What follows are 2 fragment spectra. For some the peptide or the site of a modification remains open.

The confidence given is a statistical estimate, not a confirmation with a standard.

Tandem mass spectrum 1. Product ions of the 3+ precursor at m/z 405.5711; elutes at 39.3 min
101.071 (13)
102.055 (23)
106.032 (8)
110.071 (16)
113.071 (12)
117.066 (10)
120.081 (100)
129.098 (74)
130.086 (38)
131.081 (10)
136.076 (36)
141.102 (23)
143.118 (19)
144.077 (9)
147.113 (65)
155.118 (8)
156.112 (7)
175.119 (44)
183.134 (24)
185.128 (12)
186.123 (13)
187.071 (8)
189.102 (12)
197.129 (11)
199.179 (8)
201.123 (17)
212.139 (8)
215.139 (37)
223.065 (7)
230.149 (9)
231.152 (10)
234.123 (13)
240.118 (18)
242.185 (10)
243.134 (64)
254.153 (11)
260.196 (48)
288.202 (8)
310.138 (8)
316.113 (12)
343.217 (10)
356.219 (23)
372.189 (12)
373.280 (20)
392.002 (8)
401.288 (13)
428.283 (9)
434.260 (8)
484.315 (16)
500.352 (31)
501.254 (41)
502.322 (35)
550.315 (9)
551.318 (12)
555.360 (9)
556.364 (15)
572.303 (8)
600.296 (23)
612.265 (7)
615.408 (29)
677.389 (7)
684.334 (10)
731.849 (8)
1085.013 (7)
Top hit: (+57.02)-KADEVLEILK, leaning, 70%; alternatively K(+57.02)ADEVLEILK, doubtful, 20%
Peak identities for the leading candidate: y1 at 147.113, y2 at 260.196, y3 at 373.280, y4 at 502.322, y5 at 615.408, b1 at 186.123, b3 at 372.189, b5 at 600.296, y1-NH3 at 130.086, y2-H2O at 242.185, y4-H2O at 484.315, b2-H2O++ at 120.081, a5 at 572.303, internal ADE at 316.113, internal LEI at 356.219, imm E at 102.055

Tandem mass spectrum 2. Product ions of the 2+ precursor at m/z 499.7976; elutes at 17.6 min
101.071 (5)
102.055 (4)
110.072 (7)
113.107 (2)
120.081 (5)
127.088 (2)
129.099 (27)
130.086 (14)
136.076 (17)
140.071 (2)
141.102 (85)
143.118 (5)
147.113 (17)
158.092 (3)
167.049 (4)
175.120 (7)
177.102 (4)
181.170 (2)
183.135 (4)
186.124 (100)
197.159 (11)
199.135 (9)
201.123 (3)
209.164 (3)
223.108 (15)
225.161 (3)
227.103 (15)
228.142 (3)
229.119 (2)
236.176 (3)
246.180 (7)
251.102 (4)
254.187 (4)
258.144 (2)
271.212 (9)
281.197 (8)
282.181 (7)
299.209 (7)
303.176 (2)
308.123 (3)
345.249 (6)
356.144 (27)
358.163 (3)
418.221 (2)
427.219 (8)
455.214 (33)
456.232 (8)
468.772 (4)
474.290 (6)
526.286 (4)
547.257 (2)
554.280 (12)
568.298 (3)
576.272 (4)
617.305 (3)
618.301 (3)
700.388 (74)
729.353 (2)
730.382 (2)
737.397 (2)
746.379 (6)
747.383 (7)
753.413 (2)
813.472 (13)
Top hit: (+57.02)-KLPEEVVK, leaning, 75%; alternatively K(+57.02)LPEEVVK, doubtful, 15%
Peak identities for the leading candidate: y1 at 147.113, y2 at 246.180, y3 at 345.249, y4 at 474.290, y6 at 700.388, y7 at 813.472, b1 at 186.124, b2 at 299.209, b6 at 753.413, y1-NH3 at 130.086, b2-H2O at 281.197, b2-NH3 at 282.181, a2 at 271.212, internal EV-CO at 201.123, internal PE at 227.103, internal EV at 229.119, internal PEE at 356.144, internal EEV at 358.163, internal PEEV at 455.214, internal PEEVV at 554.280, imm E at 102.055

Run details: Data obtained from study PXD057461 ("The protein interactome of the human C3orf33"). Organism of origin: Homo sapiens. Enzymatic digestion was performed using trypsin. Spectra from Q Exactive.